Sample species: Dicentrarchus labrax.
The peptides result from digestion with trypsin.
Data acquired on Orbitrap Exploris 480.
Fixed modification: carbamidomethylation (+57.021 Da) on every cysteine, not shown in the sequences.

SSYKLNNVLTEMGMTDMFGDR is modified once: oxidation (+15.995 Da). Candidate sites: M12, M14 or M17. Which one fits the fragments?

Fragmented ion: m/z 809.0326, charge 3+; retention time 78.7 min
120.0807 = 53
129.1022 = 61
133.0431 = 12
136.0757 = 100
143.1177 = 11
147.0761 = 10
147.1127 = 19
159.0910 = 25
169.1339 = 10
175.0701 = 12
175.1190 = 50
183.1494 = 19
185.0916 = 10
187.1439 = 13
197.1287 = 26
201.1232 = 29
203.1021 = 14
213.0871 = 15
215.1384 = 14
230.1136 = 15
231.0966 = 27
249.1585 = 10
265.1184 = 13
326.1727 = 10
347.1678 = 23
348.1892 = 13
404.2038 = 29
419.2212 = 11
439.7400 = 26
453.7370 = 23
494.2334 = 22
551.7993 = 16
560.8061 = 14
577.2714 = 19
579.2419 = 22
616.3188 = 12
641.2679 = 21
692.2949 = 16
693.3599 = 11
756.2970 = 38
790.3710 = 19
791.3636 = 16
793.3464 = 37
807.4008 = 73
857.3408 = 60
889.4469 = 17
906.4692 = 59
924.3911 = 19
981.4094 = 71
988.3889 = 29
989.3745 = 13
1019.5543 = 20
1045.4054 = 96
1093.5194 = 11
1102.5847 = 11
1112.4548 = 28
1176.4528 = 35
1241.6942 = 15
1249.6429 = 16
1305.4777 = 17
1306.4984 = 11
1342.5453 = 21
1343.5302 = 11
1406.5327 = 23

The modification is located at M17, i.e. SSYKLNNVLTEMGMTDM[Oxidation]FGDR. Ion(s) y5 at 641.2679, y6 at 756.2970 and y7 at 857.3408: match for M17, no match for M14. Putting the modification on M17 matches y6 at 756.2970, y7 at 857.3408 and y9 at 1045.4054; putting it on M12 does not.

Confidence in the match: 99%
Fragment ions: imm F = 120.0807 | imm Y = 136.0757 | a2 = 147.0761 | b2 = 175.0701 | y1 = 175.1190 | LT-CO internal = 187.1439 | LT-H2O internal = 197.1287 | TE-CO internal = 203.1021 | TE-H2O internal = 213.0871 | LT internal = 215.1384 | TE internal = 231.0966 | y3 = 347.1678 | b7^2 = 404.2038 | b8^2 = 453.7370 | y4 = 494.2334 | b10-H2O^2 = 551.7993 | b10^2 = 560.8061 | y5-CH4SO = 577.2714 | b11-H2O^2 = 616.3188 | y5 = 641.2679 | b6 = 693.3599 | y6 = 756.2970 | b7-NH3 = 790.3710 | y7-CH4SO = 793.3464 | b7 = 807.4008 | y7 = 857.3408 | b8-NH3 = 889.4469 | b8 = 906.4692 | y8-CH4SO = 924.3911 | y9-CH4SO = 981.4094 | y8 = 988.3889 | b9 = 1019.5543 | y9 = 1045.4054 | b10-H2O = 1102.5847 | y10-CH4SO = 1112.4548 | y10 = 1176.4528 | b11 = 1249.6429 | y11 = 1305.4777 | y12-CH4SO = 1342.5453 | y12 = 1406.5327